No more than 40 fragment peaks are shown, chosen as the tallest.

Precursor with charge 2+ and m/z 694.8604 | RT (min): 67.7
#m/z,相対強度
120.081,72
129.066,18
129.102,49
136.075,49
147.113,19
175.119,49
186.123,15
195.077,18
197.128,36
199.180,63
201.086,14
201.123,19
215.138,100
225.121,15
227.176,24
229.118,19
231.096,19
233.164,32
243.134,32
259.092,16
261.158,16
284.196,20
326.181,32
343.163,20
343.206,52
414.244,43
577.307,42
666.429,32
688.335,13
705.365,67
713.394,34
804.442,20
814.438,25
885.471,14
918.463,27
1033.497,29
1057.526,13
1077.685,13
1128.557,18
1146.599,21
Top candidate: ELLDNVQYAPAR, 0.99
PTMs: none | Mass error: -2.4 ppm | Explained intensity: 61% | Protein match: DNA polymerase III subunit gamma/tau (dnaX, B4EU77) | Protein positions: 106-117 | Organism: Proteus mirabilis | Measured neutral mass: 1387.706 Da | Order taken from the database: E1-L2, P10-A11
Fragment annotation: 136.075 -> imm. Y, 175.119 -> y1, 199.180 -> int. LL-CO, 201.123 -> int. LD-CO, 215.138 -> a2, 225.121 -> b2-H2O, 227.176 -> int. LL, 229.118 -> int. LD, 243.134 -> b2, 326.181 -> y3-NH3, 343.163 -> int. LDN, 343.206 -> y3, 414.244 -> y4, 577.307 -> y5, 688.335 -> y6-NH3, 705.365 -> y6, 804.442 -> y7, 918.463 -> y8, 1033.497 -> y9, 1128.557 -> y10-H2O, 1146.599 -> y10

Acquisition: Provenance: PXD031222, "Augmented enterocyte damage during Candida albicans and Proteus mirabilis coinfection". Organisms in this study: Candida albicans and Proteus mirabilis HI4320. Recorded for this sample: strain: HI4320; medium: KBM cell culture medium; treatment: none (unconditioned medium); time: 5 h. Protease for the digest: trypsin. Source instrument: Q Exactive HF.